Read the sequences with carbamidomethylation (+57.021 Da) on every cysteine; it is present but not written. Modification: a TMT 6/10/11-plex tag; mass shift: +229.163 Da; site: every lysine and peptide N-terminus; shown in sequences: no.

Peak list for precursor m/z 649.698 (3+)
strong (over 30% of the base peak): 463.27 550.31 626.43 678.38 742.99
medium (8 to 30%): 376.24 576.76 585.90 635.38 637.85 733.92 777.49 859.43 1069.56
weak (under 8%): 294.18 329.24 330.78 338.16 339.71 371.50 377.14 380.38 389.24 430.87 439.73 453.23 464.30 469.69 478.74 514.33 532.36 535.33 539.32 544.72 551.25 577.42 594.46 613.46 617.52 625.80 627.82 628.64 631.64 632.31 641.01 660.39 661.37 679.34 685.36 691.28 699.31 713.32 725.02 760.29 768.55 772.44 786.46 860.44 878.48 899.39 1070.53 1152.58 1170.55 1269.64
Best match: PETQSSPITVQSSK (99%)
PTMs: only the fixed ones | Formula: C78[13C]8H145N19[15N]2O29 | Calculated mass: 1946.0726 Da | Backbone bonds with an ion: 10 of 13 | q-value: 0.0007 | Measured neutral mass: 1946.072 Da | Residues whose order the peaks leave open: P1-Q4
Annotation:
- 339.71: y4²⁺
- 376.24: y1
- 377.14: y1 iso1
- 389.24: y5²⁺
- 439.73: y6²⁺
- 463.27: y2
- 464.30: y2 iso1
- 469.69: b7-H2O²⁺
- 478.74: b7²⁺
- 535.33: b8²⁺
- 539.32: b3-H2O
- 544.72: y8²⁺
- 550.31: y3
- 551.25: y3 iso1
- 576.76: b9-H2O²⁺
- 585.90: b9²⁺
- 626.43: b10-H2O²⁺
- 635.38: b10²⁺
- 660.39: y4-H2O
- 678.38: y4
- 679.34: y4 iso1
- 685.36: b4
- 699.31: b11²⁺
- 733.92: b12-H2O²⁺
- 742.99: b12²⁺
- 772.44: b5
- 777.49: y5
- 786.46: b13²⁺
- 859.43: b6
- 878.48: y6
- 1069.56: b8
- 1070.53: b8 iso1
- 1152.58: b9-H2O
- 1170.55: b9
- 1269.64: b10

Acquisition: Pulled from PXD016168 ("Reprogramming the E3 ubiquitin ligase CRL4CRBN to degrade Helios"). Species sampled: Homo sapiens. Sample conditions: run type: fraction series; strain: Jurkat; material: cells; health: T-cell acute lymphoblastic leukemia cell line; time: 4 hours; tmt channels: vehicle (DMSO) x3, ALV1 1 µM, ALV2 1 µM; fraction: 6. The digestion used trypsin. Fragmentation: CID; instrument: Orbitrap Fusion Lumos. Fragment masses are of low resolution, good to about 0.5 m/z.